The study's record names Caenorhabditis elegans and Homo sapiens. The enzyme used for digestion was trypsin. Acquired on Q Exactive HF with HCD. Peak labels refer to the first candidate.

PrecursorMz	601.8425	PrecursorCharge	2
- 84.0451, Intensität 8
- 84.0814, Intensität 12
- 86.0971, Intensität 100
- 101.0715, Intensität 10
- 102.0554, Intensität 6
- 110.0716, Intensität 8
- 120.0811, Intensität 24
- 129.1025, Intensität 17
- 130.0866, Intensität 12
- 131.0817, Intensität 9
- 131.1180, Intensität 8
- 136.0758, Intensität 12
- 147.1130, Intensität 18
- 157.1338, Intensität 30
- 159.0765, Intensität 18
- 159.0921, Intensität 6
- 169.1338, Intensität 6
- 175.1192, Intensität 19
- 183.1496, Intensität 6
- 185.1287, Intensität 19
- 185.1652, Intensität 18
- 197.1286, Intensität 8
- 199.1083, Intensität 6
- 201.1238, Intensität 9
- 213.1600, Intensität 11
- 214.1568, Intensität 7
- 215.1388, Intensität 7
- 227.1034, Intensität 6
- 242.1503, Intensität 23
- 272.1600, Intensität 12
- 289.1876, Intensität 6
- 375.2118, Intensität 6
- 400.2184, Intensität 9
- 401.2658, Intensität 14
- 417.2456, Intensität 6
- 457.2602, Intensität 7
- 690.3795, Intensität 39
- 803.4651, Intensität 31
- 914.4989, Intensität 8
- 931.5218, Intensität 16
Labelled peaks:
175.1192	y(1)
417.2456	y(3)
690.3795	y(6)
803.4651	y(7)
931.5218	y(8)
159.0765	b(2)
272.1600	b(3)
400.2184	b(4)
914.4989	y(8)-NH3
457.2602	y(8)-H2O++
131.0817	a(2)
157.1338	internal AL-CO
185.1287	internal AL
185.1652	internal VL-CO
201.1238	internal IS
213.1600	internal VL
214.1568	internal LQ-CO
242.1503	internal LQ
84.0451	immonium E-H2O
86.0971	immonium L/I
101.0715	immonium Q
102.0554	immonium E
Sequences that fit:
1. SALQISSVLER [very strong]
Molecular formula: C51H91N15O18 | Matched intensity: 70% | Cleavages seen: 6 of 10 | Protein's organism: Caenorhabditis elegans | Neutral mass: 1201.670 Da | Order not fixed by the main ion series: S1-A2, S6-V8, L9-E10